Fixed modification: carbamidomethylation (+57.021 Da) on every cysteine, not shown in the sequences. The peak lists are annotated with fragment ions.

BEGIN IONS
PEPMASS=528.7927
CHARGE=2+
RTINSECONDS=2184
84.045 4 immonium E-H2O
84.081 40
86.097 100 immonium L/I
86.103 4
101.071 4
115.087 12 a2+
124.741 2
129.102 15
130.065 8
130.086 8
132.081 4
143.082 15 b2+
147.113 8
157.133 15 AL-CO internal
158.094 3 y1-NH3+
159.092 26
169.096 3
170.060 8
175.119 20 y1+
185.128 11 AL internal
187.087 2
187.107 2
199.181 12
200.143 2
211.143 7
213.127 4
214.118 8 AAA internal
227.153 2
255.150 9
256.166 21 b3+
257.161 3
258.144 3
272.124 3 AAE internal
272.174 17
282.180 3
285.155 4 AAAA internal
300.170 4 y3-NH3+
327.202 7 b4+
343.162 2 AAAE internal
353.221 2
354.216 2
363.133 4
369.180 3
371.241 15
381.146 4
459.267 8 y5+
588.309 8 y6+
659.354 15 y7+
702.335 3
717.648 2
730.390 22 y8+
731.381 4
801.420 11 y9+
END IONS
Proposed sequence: AALAAAEAAAAR - confident, 99%
Molecular formula: C44H77N15O15
Mass error: -1.4 ppm
Bonds covered: 7 of 11
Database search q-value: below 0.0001
Measured neutral mass: 1055.571 Da

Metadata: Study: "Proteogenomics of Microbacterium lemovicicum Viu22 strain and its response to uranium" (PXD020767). In terms of species, the sample is from Microbacterium sp. LEw-1055. Experimental condition: strain: Viu22. enzyme=trypsin. These spectra were measured on Q Exactive HF.